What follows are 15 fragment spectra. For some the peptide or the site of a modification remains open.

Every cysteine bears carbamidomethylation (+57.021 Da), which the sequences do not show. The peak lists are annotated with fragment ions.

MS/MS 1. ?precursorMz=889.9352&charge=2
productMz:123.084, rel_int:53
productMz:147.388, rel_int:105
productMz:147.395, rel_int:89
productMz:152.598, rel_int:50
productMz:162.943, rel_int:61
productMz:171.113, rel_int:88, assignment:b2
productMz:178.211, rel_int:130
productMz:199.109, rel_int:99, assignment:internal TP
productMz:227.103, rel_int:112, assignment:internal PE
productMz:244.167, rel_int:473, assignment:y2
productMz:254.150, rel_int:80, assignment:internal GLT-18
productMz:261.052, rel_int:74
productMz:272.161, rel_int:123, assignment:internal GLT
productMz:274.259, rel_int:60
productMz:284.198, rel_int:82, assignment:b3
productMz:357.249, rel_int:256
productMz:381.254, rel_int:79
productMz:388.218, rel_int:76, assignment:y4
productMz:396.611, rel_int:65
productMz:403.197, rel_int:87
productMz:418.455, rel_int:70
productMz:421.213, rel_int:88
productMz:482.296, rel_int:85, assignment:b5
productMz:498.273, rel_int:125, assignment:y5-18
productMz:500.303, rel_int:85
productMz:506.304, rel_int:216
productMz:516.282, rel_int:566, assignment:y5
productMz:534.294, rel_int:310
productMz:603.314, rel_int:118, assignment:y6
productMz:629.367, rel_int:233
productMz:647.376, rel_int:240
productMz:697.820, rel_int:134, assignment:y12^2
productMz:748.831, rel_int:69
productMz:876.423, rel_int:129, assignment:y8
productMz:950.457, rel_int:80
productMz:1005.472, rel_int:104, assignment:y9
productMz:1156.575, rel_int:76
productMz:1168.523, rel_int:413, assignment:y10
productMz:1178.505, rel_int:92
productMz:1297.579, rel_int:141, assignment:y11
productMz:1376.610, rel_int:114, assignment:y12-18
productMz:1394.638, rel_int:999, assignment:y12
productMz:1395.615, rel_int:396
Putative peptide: LGLTPEYECISQSGPK - secure
Modifications: only the fixed ones
Monoisotopic mass: 1777.8557 Da
Backbone bonds with an ion: 11 of 15

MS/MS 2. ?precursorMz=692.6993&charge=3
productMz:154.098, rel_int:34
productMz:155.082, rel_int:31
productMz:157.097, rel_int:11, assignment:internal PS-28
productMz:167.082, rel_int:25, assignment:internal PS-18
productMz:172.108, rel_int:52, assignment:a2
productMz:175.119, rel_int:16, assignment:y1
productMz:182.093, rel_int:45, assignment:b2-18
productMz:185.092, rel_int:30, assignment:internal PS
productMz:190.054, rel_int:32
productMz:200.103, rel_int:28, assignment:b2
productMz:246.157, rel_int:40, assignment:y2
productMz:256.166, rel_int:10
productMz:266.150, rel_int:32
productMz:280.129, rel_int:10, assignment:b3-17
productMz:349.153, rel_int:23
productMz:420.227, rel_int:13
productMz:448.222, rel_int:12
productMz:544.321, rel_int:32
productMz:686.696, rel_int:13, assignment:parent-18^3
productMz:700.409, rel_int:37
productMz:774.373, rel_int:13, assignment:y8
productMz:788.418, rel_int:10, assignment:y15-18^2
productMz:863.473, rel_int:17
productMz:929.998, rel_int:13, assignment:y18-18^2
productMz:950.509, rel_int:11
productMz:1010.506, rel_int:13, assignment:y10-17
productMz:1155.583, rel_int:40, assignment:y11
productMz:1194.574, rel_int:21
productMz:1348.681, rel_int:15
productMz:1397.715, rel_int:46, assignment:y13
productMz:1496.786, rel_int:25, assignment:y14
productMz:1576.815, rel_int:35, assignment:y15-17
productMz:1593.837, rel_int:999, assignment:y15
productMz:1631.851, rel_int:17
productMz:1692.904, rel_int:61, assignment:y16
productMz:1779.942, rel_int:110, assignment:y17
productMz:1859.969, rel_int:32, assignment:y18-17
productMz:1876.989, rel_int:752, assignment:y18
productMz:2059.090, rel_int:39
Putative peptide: QAPSVPVLEQPRPASGSEAR - secure
Modifications: none
Monoisotopic mass: 2075.0760 Da
Backbone bonds with an ion: 10 of 19

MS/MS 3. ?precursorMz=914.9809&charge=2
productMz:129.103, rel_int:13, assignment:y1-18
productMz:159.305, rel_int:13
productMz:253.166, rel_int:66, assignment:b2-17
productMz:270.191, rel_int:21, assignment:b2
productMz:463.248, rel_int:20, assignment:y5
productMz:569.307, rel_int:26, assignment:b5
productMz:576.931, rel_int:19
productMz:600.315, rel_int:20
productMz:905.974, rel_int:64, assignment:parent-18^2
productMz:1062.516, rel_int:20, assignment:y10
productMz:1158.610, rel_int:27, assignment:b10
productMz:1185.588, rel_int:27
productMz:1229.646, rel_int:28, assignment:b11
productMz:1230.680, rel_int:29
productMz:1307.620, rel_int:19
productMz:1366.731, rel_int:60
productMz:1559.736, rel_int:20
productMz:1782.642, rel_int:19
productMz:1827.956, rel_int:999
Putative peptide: LRPSDVVYVEAHGTGTK - probable
Modifications: none
Monoisotopic mass: 1827.9479 Da
Backbone bonds with an ion: 6 of 16

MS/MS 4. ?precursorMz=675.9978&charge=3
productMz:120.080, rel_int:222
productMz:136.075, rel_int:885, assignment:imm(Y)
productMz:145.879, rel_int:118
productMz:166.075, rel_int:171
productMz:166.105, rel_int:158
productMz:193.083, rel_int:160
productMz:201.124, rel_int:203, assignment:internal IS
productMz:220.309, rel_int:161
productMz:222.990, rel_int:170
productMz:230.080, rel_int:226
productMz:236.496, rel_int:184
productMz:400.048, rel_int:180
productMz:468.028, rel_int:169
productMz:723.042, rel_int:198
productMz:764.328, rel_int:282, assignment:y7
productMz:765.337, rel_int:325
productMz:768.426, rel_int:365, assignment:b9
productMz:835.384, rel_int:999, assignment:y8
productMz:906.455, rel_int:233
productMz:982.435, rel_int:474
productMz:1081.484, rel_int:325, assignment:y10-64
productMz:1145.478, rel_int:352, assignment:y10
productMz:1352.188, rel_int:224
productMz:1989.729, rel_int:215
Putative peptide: SPISVAAAAIYM(+15.99)ASQASEDK - uncertain

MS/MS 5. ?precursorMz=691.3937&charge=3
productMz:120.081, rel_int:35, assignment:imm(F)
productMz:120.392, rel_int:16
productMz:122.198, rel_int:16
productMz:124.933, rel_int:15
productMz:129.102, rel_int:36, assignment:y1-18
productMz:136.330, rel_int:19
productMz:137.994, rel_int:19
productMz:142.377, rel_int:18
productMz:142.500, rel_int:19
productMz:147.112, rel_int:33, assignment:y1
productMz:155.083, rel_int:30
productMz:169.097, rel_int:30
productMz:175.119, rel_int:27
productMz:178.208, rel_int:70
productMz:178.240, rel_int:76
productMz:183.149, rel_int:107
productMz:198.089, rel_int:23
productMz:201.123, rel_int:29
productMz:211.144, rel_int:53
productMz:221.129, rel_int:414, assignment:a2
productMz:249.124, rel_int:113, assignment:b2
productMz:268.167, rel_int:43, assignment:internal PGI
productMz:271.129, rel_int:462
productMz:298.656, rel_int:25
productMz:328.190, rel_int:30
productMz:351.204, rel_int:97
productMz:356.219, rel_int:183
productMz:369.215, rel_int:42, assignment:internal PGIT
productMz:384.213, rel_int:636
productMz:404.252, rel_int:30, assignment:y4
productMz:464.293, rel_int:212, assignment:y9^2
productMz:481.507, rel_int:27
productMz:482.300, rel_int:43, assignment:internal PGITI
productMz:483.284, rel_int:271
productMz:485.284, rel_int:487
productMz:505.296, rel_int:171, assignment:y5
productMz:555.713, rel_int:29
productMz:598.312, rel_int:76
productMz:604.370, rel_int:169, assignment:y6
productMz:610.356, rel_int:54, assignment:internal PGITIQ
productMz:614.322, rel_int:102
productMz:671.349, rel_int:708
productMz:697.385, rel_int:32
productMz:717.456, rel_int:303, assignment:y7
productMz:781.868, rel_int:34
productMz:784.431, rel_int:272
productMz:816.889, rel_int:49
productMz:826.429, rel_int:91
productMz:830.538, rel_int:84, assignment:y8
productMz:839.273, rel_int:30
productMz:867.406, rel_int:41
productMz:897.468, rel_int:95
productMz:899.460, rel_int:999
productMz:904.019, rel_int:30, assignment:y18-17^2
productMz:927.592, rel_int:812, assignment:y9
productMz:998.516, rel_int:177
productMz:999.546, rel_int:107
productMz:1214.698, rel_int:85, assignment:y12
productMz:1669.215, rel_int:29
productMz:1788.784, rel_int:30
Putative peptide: TFPGITIQSEAPLLVTTGVK - probable
Modifications: none
Monoisotopic mass: 2071.1565 Da
Backbone bonds with an ion: 9 of 19

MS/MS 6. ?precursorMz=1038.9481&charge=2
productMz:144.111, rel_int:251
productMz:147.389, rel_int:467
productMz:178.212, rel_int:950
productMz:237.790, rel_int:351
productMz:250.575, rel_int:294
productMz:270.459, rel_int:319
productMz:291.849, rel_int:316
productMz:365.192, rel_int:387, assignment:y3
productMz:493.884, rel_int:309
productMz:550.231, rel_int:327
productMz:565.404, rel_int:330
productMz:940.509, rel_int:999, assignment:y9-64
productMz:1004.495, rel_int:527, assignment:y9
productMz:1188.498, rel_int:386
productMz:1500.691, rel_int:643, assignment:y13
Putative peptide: EADNFSYMDPIDQSVAM(+15.99)K - uncertain

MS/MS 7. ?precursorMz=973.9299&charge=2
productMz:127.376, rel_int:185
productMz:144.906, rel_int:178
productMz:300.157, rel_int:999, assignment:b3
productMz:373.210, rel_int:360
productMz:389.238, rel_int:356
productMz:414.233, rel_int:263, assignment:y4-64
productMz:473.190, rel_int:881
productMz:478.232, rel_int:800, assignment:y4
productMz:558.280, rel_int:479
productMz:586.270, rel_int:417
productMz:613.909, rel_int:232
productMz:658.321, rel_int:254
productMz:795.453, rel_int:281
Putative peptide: ALDMVEESGPYYNPM(+15.99)SK - uncertain

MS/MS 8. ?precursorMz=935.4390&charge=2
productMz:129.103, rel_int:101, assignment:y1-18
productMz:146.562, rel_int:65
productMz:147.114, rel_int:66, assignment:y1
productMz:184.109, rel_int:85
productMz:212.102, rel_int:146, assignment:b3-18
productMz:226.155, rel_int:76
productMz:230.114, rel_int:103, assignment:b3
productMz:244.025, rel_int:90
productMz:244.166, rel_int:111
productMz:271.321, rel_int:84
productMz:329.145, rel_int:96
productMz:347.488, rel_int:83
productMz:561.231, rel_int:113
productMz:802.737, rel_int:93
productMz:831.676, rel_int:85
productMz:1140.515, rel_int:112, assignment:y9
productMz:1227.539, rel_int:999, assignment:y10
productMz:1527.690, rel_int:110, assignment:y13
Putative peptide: AGTLSNVSEDELDQYTK - probable
Modifications: none
Monoisotopic mass: 1868.8640 Da
Backbone bonds with an ion: 5 of 16

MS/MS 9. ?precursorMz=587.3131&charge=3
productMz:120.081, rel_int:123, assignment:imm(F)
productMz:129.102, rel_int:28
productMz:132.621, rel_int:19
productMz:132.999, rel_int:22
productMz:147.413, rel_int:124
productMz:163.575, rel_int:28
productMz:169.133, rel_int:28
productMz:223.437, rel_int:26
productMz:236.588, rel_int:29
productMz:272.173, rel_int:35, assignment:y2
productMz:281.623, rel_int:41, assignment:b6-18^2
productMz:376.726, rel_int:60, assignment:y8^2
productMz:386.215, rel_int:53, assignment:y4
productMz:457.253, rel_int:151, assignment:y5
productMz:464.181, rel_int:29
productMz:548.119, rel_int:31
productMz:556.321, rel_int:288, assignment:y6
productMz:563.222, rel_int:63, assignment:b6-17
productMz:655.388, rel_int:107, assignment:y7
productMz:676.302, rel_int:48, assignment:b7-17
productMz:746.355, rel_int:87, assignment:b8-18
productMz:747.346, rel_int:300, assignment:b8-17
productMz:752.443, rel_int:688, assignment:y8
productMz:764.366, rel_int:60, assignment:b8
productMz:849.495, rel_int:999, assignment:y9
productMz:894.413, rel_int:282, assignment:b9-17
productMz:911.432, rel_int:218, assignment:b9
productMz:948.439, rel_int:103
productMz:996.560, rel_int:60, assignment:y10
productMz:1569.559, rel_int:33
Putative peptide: QGGAEHLAFPPVVAGGPR - probable
Modifications: none
Monoisotopic mass: 1758.9166 Da
Backbone bonds with an ion: 8 of 17

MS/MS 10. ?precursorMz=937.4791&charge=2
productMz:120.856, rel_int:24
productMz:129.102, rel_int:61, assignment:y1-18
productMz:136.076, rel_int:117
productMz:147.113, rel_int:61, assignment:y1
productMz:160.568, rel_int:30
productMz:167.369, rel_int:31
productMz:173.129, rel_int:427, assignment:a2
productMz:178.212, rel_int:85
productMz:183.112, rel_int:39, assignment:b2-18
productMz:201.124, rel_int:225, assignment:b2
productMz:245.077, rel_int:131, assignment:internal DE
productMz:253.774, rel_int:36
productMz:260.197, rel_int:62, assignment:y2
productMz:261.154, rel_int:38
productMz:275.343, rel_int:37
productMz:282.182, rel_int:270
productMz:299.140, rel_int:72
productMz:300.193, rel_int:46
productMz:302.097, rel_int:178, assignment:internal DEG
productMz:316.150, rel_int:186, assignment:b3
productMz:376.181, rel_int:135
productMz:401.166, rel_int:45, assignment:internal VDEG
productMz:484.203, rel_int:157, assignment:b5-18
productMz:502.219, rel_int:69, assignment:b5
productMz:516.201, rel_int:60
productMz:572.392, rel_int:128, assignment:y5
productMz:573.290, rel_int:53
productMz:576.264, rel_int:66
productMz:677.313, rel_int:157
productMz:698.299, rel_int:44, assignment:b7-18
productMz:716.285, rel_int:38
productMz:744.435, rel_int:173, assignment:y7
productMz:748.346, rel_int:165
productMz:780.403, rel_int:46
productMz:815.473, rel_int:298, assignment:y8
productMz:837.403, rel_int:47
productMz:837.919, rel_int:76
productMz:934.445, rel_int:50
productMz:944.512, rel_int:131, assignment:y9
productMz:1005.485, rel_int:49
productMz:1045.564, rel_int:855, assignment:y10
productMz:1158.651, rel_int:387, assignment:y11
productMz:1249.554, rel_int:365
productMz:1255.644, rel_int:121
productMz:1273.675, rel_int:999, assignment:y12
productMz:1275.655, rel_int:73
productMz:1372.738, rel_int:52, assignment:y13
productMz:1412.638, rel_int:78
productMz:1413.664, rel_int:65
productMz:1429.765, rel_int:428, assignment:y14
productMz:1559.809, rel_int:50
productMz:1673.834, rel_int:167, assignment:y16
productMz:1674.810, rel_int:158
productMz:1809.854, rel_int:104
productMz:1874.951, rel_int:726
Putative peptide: TVDEGVDITEAGDRGVLK - secure
Modifications: none
Monoisotopic mass: 1872.9429 Da
Backbone bonds with an ion: 13 of 17

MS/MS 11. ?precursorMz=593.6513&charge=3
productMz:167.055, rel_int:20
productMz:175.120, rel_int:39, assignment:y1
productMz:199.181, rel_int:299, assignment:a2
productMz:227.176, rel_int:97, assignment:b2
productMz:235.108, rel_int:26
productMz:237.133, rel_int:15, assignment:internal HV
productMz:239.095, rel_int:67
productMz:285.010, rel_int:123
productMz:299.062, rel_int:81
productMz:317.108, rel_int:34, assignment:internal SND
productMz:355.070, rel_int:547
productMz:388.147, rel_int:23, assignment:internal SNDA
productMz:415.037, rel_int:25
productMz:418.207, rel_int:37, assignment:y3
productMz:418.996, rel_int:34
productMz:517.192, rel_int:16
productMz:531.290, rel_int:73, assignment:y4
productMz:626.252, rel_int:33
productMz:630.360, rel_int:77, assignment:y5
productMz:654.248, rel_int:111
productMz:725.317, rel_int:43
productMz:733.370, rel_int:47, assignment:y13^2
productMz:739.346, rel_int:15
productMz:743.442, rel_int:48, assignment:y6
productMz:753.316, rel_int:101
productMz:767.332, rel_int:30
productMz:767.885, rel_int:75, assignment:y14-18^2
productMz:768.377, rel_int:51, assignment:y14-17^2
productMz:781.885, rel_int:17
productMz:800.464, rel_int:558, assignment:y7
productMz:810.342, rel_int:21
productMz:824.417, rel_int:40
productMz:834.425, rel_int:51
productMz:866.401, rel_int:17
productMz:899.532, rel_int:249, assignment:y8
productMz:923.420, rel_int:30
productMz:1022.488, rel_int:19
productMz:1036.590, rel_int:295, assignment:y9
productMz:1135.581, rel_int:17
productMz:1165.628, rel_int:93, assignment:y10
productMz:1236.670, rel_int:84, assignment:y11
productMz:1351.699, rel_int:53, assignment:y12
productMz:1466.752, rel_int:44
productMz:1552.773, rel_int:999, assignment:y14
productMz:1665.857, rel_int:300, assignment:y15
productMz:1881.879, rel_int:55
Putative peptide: ILSNDAEHVGLVINER - secure
Modifications: none
Monoisotopic mass: 1777.9323 Da
Backbone bonds with an ion: 14 of 15

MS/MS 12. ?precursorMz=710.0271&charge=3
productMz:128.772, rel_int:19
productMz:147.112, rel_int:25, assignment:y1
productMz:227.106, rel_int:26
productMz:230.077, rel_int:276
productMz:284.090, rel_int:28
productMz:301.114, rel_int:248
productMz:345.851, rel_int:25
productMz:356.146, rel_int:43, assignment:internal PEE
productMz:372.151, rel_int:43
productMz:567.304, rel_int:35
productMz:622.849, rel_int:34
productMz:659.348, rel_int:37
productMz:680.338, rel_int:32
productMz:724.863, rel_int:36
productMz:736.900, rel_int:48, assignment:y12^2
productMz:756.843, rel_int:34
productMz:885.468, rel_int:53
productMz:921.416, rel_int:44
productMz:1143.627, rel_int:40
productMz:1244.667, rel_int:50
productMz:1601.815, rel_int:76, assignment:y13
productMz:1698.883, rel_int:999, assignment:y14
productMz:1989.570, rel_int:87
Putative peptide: SAPSSPEEETHELPHKPKK - uncertain

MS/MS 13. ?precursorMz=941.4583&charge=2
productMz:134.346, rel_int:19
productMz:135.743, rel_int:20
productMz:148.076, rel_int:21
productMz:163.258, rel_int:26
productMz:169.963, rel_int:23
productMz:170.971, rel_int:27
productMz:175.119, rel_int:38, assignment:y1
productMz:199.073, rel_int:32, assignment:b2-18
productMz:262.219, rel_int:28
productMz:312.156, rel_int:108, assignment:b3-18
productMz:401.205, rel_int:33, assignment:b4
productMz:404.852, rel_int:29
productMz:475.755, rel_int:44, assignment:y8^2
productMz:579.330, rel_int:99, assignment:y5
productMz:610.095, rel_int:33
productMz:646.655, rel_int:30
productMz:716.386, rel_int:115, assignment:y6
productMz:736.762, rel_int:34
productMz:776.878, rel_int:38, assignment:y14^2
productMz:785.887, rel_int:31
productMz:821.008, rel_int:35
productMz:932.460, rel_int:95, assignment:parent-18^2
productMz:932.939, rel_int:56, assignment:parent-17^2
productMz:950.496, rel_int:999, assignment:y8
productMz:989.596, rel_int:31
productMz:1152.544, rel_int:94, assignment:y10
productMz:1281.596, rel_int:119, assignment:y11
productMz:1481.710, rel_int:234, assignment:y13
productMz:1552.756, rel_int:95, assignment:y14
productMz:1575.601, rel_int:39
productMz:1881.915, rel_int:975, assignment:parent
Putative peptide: ESIASLESDPHHSVAFR - secure
Modifications: none
Monoisotopic mass: 1880.9017 Da
Backbone bonds with an ion: 8 of 16

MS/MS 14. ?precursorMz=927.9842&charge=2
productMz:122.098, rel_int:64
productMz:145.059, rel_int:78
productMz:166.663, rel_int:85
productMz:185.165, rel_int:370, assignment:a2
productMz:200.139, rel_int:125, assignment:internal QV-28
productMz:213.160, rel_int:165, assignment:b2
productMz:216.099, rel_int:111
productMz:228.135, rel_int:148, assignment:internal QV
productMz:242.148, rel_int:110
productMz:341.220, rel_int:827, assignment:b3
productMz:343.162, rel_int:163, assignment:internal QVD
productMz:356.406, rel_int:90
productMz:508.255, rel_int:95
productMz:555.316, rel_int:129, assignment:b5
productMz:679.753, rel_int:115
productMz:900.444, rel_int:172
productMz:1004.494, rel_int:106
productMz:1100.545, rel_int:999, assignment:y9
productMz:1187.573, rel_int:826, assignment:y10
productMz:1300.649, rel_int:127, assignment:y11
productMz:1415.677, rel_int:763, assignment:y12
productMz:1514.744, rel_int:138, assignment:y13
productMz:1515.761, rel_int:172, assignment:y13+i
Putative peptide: VIQVDISPEEFHNSIK - probable
Modifications: none
Monoisotopic mass: 1853.9523 Da
Backbone bonds with an ion: 6 of 15

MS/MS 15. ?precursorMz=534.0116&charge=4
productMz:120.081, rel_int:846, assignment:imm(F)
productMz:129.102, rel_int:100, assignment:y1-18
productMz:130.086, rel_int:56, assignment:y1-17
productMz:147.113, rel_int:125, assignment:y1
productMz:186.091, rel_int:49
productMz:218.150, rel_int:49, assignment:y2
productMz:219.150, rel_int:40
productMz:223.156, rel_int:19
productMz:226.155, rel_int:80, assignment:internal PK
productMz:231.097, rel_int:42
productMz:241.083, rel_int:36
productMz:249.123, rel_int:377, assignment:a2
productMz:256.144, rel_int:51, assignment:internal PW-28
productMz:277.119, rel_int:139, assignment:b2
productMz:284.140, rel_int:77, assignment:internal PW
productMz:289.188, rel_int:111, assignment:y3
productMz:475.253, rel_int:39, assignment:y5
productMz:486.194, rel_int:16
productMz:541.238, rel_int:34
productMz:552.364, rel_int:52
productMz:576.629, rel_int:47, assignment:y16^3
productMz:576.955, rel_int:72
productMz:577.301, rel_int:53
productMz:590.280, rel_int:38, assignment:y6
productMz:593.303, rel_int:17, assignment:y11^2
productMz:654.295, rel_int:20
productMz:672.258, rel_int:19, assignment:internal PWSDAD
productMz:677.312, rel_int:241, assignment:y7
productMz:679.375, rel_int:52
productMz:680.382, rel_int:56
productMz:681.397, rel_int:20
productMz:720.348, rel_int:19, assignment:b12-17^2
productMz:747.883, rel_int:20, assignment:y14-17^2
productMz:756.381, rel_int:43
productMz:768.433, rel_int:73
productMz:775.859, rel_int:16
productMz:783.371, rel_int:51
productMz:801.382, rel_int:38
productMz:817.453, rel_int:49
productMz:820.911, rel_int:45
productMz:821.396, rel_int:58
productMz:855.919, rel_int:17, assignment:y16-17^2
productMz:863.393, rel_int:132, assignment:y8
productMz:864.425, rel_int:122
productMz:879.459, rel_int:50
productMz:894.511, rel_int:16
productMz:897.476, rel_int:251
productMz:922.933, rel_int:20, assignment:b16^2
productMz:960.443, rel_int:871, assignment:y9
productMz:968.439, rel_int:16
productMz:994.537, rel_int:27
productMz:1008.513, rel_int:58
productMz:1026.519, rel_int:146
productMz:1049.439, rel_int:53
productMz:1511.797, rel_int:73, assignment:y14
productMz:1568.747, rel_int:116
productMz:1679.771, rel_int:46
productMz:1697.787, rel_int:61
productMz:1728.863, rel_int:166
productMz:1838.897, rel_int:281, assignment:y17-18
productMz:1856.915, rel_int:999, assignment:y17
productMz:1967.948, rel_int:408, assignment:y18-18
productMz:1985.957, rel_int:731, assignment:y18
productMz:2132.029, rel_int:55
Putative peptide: FEESEGRLPKPWSDADAAK - secure
Modifications: none
Monoisotopic mass: 2132.0174 Da
Backbone bonds with an ion: 13 of 18

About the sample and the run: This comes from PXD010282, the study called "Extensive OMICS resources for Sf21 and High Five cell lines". Organisms in this study: Spodoptera frugiperda and Trichoplusia ni. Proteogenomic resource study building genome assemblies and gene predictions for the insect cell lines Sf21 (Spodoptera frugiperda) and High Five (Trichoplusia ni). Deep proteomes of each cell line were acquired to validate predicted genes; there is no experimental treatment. The protease used was trypsin. Fragments with a clear isotope pattern were recalculated as singly charged ions.